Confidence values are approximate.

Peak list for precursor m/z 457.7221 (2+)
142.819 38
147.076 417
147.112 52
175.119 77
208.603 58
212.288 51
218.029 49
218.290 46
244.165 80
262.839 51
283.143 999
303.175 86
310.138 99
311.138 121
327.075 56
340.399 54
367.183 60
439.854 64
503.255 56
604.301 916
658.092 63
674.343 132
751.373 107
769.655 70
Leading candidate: YFTAEQR (confidence 99%)
Mods: none
Monoisotopic mass: 913.4294 Da
Bonds covered: 5 of 6
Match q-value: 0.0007
Protein: Plectin (PLEC, Q15149)
Species: Homo sapiens
Specificity: one end was not made by the enzyme
Order taken from the database: A4-E5
Assigned peaks:
175.119  y1
283.143  a2
303.175  y2
311.138  b2
367.183  y6-H2O(2+)
503.255  y4
604.301  y5
751.373  y6

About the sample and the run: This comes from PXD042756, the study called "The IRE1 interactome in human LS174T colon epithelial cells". Derived from Homo sapiens. Recorded for this sample: strain: LS174T; material: colon epithelial cell line. Peptides were generated by digestion with trypsin. The instrument in this experiment was Q Exactive. Fragments with a clear isotope pattern were recalculated as singly charged ions.